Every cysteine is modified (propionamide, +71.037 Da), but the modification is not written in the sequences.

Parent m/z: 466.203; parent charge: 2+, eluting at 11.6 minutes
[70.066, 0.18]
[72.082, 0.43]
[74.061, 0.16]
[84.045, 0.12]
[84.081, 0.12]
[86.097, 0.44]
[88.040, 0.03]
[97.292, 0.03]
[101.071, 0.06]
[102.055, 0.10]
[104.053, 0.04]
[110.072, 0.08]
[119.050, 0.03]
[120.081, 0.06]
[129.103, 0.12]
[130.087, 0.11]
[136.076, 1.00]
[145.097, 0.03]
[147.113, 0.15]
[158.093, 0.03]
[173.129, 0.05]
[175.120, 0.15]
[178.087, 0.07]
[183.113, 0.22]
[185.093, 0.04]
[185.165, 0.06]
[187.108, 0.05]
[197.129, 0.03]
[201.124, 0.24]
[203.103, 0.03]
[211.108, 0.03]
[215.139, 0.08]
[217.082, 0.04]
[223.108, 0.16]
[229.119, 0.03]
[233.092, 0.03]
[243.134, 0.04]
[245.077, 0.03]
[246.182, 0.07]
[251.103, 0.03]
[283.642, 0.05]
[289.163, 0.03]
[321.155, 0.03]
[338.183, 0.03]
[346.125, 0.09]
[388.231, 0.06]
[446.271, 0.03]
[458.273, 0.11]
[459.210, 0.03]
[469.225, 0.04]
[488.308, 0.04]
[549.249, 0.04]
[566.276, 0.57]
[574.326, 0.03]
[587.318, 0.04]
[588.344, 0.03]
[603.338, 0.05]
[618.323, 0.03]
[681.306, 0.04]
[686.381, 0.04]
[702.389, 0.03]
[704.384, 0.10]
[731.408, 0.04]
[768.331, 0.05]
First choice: YSDPMYR [0.99]
Modifications: none
Chemical formula: C41H58N10O13S
Calculated mass: 930.3906 Da
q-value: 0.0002
Protein: Thrombospondin-1 (THBS1, P07996)
Position in protein: 669-675
Taxon: Homo sapiens
Residues the ladder does not order: none
Peak identities: 70.066 Imm-P, 88.040 Imm-D, 104.053 Imm-M, 136.076 Imm-Y, 158.093 y1-NH3+, 175.120 y1+, 223.108 a2+, 233.092 b2-H2O+, 251.103 b2+, 283.642 y4++, 321.155 y2-NH3+, 338.183 y2+, 469.225 y3+, 549.249 y4-NH3+, 566.276 y4+, 681.306 y5+, 768.331 y6+

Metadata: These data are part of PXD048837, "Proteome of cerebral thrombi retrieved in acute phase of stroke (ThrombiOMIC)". Sample species: Homo sapiens. Sample conditions: material: cerebral thrombus; clinical group: acute ischemic stroke with large vessel occlusion; treatment: mechanical thrombectomy; extract: gel portion 130-40 kDa, in-gel tryptic digest. Peptides were produced with trypsin as the protease. How were the spectra acquired? On Q Exactive, using HCD.